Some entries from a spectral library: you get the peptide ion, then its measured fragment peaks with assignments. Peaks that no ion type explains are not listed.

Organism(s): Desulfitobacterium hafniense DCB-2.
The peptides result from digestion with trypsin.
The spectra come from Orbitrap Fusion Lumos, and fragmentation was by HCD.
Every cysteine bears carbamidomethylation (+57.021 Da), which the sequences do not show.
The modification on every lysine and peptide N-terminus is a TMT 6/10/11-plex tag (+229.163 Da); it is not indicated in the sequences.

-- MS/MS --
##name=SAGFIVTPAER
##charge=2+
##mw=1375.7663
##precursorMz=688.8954
Ion m/z;Intensity;annotation
120.082;150;immonium F
175.120;690;y1
230.171;530;tag ion
289.210;143;a1
298.141;145;internal PAE
317.204;225;b1
360.246;158;a2
370.231;119;b2-H2O
445.264;205;b3
455.228;458;y4-NH3
472.254;231;y4
564.336;185;a4
573.303;122;y5
592.333;999;b4
677.425;124;a5
705.418;582;b5
785.456;115;y7
804.488;491;b6
905.537;322;b7
989.547;383;y9
1060.585;364;y10
Confidence: secure